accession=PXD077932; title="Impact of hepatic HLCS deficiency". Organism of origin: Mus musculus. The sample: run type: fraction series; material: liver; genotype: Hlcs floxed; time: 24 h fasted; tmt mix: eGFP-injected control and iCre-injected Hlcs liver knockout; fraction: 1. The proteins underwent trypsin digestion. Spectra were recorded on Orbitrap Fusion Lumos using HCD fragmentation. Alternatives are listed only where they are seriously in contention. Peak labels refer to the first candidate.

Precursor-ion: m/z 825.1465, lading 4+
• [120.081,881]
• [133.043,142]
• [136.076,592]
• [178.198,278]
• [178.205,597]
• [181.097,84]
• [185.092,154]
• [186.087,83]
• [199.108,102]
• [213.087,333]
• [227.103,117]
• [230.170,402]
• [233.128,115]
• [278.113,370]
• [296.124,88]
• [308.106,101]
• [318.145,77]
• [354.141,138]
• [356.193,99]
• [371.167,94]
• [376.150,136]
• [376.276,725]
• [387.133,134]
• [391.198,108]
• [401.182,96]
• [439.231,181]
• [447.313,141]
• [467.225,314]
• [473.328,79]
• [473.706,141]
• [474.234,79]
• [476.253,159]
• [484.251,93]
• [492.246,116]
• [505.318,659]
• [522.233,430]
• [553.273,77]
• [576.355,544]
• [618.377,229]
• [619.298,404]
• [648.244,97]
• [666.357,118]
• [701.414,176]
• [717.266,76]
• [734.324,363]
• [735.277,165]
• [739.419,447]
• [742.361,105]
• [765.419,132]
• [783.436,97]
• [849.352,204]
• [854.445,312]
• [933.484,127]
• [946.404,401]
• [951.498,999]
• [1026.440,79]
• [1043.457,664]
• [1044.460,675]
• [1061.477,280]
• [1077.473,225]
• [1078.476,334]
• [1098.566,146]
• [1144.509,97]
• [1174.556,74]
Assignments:
y6 951.50
imm(F) 120.08
y1 376.28
y2 505.32
imm(Y) 136.08
y3 576.36
y4 739.42
intact tag 230.17
int. PD 213.09
b5-NH3 467.23
y5 854.45
int. PEC[+57.0215]FNS 735.28
y6^2+ 476.25
int. SP 185.09
y7 1098.57
imm(C(cam)) 133.04
b4-NH3 354.14
int. PDY 376.15
int. PEC[+57.0215] 387.13
b8-H2O 765.42
y6-H2O 933.48
int. PE 227.10
int. PE-CO 199.11
int. C[+57.0215]F 308.11
int. GANI 356.19
int. PEC[+57.0215]FN 648.24
b8 783.44
b4 371.17
b5 484.25
b2 186.09
int. PYG 318.15
ID: QGANIVSLPEC[+57.0215]FNSPYGTTYFPDYAEK[+229.1629], probability 90%
Calculated monoisotopic mass: 3296.5539 Da
Bonds covered: 11 of 26
Organism: Mus musculus
Precursor neutral mass: 3296.557 Da